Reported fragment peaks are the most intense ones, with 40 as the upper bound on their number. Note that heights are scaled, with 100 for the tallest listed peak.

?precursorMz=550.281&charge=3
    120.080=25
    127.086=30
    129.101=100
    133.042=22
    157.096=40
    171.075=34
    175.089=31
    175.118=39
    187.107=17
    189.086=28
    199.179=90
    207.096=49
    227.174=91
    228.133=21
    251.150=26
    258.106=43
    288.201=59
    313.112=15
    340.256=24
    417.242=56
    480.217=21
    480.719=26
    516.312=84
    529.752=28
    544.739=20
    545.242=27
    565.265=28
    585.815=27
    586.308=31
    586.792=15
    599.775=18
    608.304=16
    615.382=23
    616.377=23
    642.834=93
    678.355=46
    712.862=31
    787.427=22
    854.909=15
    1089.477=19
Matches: {"ILILHADHEQNASTS": "90%"}
Modified residues: none; Chemical formula: C70H113N21O25; Monoisotopic mass: 1647.8216 Da; Bonds covered: 6 of 14; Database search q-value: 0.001; Measured neutral mass: 1647.821 Da; Order taken from the database: L4-Q10, T14-S15
Peak annotations: y2 = 207.096; b2 = 227.174; b3 = 340.256; b10²⁺ = 585.815; b11²⁺ = 642.834; b12²⁺ = 678.355; y2-H2O = 189.086; b13-H2O²⁺ = 712.862; a2 = 199.179

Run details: The peptides result from digestion with trypsin. Instrument = Orbitrap Exploris 480; fragmentation = HCD.